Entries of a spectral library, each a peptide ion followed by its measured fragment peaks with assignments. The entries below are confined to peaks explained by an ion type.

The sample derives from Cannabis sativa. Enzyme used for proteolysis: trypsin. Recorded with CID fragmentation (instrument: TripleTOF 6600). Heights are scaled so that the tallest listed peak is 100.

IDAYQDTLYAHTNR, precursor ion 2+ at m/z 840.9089
101.071 12 immonium Q
136.076 62 immonium Y
229.115 81 b2
300.155 100 b3
390.209 19 y3
478.191 12 internal DAYQ
527.274 44 y4
598.303 25 y5
761.369 62 y6
784.367 12 y13++
857.420 12 y7-NH3
975.505 69 y8
1090.515 62 y9
1218.573 81 y10
1381.668 19 y11
P(correct): 99%

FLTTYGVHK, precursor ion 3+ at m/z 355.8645
110.071 5 immonium H
120.081 100 immonium F
129.102 2 y1-H2O
130.087 10 y1-NH3
136.075 24 immonium Y
137.080 1 immonium Y M+1
147.112 5 y1
157.097 4 internal GV
175.107 15 internal TT-CO
185.093 3 internal TT-H2O
187.143 6 internal LT-CO
203.102 14 internal TT
215.137 5 internal LT
220.635 1 y4++
233.165 58 a2
261.160 21 b2
266.160 5 y2-H2O
284.171 13 y2
294.156 3 internal GVH
302.163 3 y5++
343.684 2 y6-H2O++
349.860 15 p-H2O+++
352.690 7 y6++
362.205 1 b3
383.239 4 y3
394.208 6 y7-H2O++
403.214 80 y7++
422.250 2 y4-H2O
440.262 34 y4
445.244 6 b4-H2O
450.751 6 y8-H2O++
451.247 2 y8-NH3++
457.217 3 internal YGVH
459.756 32 y8++
463.249 2 b4
603.323 56 y5
686.356 2 y6-H2O
704.372 29 y6
805.417 11 y7
P(correct): 99%